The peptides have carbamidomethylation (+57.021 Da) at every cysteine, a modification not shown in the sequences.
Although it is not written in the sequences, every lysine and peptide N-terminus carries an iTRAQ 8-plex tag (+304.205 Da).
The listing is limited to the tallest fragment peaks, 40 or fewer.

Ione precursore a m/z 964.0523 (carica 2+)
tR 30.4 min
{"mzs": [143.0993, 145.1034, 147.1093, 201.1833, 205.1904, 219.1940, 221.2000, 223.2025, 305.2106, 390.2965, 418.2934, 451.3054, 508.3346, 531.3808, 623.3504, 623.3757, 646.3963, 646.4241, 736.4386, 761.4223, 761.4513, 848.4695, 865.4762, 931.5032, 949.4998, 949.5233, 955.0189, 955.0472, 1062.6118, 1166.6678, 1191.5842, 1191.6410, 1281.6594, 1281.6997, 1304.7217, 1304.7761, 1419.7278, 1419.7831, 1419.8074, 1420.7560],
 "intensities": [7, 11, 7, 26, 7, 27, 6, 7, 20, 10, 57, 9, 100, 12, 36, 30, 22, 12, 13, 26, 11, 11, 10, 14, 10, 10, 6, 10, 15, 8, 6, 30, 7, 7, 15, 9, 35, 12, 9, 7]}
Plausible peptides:
1. ILDDSTLEIN(+0.98)GK - 99%
Modifications: deamidation on N10 | Elemental formula: C70[13C]14H143N19[15N]2O29 | Theoretical neutral mass: 1926.0771 Da | Measured neutral mass: 1926.090 Da | Stretches of unproven order: G11-K12
Matched peaks: 508.33 = y2 | 418.29 = b1 | 1419.73 = b10 | 623.38 = y3 | 1191.64 = b8 | 761.42 = b4 | 646.40 = b3 | 305.21 = whole tag | 1304.72 = b9 | 1062.61 = b7 | 931.50 = b6-H2O | 736.44 = y4 | 531.38 = b2 | 848.47 = b5 | 955.05 = precursor-H2O^2 | 390.30 = a1 | 865.48 = y5 | 949.52 = b6 | 1166.67 = y8 | 1281.70 = y9

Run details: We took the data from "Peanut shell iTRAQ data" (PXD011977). The sample was prepared from Arachis hypogaea. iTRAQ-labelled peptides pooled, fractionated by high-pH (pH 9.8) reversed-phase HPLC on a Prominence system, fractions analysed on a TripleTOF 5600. Sample conditions: run type: fraction series; material: shell; extract: high-pH reversed-phase peptide fraction; itraq channels: mixed treatment conditions. Digested with trypsin. MS/MS acquired on TripleTOF 5600.